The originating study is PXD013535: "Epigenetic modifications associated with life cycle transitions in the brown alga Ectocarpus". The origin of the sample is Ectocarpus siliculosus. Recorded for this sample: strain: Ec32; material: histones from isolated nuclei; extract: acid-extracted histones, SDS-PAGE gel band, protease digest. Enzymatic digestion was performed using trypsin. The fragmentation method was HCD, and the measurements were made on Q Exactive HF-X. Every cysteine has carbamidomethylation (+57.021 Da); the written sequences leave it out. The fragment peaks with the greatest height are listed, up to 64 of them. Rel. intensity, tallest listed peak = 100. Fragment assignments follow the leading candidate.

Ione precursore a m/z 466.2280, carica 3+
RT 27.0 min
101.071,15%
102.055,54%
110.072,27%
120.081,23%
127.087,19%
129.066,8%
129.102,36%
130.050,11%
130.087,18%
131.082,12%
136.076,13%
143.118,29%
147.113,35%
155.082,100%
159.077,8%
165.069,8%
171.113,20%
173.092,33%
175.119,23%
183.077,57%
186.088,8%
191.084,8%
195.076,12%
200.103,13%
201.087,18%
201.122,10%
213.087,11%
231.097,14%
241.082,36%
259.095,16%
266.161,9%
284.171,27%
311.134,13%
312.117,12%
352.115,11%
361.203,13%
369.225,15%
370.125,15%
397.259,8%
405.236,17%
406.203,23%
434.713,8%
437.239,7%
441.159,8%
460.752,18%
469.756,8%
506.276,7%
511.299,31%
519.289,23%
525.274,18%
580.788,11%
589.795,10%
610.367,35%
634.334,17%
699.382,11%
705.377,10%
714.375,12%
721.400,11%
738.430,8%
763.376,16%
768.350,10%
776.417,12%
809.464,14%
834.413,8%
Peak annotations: immonium Q at 101.071 | a1 at 102.055 | immonium H at 110.072 | y1-H2O at 129.102 | y1-NH3 at 130.087 | y1 at 147.113 | a2 at 173.092 | b2-H2O at 183.077 | int. AQ at 200.103 | b2 at 201.087 | int. EE-CO at 231.097 | int. EE-H2O at 241.082 | int. EE at 259.095 | y2-H2O at 266.161 | y2 at 284.171 | b3-H2O at 312.117 | y6-NH3++ at 361.203 | y3 at 397.259 | y7++ at 405.236 | b4-H2O at 441.159 | y8-H2O++ at 460.752 | y8++ at 469.756 | y4 at 511.299 | y9-H2O++ at 525.274 | y10-H2O++ at 589.795 | y5 at 610.367 | y6-NH3 at 721.400 | y6 at 738.430 | y7 at 809.464
Candidate sequences:
* EAEEEAQVNLHK: 99%
Modifications: none; Explained intensity: 53%; Bond coverage: 9 of 11; Protein: Uncharacterized protein (Esi_0020_0173, D8LI03); Residues: 120-131; Order not shown by the fragments: E1-A2